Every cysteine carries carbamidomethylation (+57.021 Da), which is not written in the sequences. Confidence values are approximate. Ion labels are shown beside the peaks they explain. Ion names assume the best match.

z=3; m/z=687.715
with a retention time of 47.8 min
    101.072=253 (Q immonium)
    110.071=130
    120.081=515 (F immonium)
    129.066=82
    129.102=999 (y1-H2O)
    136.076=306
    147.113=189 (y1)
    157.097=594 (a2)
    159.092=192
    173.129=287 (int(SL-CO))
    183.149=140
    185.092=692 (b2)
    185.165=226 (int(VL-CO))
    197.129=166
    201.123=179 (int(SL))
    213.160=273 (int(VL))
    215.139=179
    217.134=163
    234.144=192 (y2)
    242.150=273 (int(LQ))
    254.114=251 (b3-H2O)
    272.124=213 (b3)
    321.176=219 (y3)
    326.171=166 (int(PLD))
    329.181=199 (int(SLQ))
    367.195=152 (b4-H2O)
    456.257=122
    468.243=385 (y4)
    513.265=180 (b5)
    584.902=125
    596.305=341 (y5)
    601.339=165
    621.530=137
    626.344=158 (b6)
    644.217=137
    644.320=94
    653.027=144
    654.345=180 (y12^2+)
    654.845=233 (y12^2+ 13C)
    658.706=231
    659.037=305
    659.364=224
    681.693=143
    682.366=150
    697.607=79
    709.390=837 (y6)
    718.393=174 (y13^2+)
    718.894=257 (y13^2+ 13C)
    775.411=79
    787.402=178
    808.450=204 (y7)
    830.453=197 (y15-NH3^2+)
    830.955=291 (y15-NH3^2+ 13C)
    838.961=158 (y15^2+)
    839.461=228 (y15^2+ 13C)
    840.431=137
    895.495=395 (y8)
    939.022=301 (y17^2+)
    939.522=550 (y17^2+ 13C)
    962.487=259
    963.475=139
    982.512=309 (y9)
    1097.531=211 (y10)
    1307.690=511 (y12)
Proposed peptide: SPSLQLKPLDSSVLQFSSK
Chance of being right: 99%
PTMs: none | Molecular formula: C92H153N23O30 | Calculated monoisotopic mass: 2060.1154 Da | Organism: Homo sapiens | Measured neutral mass: 2060.123 Da

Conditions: The sample comes from Homo sapiens. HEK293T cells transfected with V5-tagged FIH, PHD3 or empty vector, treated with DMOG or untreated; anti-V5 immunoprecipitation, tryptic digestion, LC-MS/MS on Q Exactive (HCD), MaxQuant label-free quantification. Sample details: strain: HEK293T; medium: DMEM with 10% fetal calf serum and 2 mM glutamine; method: Q Exactive, HCD, label-free. The proteins were cleaved with trypsin. Spectra were acquired by HCD fragmentation.